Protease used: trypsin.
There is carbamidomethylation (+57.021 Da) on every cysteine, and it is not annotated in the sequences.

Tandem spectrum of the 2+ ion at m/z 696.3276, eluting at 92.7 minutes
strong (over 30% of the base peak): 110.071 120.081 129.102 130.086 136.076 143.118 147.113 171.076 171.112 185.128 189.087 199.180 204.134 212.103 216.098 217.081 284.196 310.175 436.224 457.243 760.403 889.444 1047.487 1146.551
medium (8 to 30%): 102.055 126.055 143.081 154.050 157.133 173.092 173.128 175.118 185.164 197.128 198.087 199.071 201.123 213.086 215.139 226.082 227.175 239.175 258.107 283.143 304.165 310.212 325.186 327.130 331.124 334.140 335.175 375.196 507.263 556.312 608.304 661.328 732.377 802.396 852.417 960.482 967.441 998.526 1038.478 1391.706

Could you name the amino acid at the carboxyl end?
K = lysine.

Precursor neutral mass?
1390.641 Da, the result of (m/z minus 1.00728) times 2.

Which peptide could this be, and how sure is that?
SENTAEGFVFYK (0.99)

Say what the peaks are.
{"a2": 189.087, "b2": 217.081, "y3": 457.243, "y1": 147.113, "Imm-F": 120.081, "y2": 310.175, "Imm-Y": 136.076, "y1-H2O": 129.102, "y1-NH3": 130.086, "y6": 760.403, "y7-H2O²⁺": 436.224, "y7": 889.444, "y8": 960.482, "y4": 556.312, "Imm-E": 102.055, "int GFV": 304.165, "int EGF": 334.140, "int AEG": 258.107, "b2-H2O": 199.071, "b3": 331.124}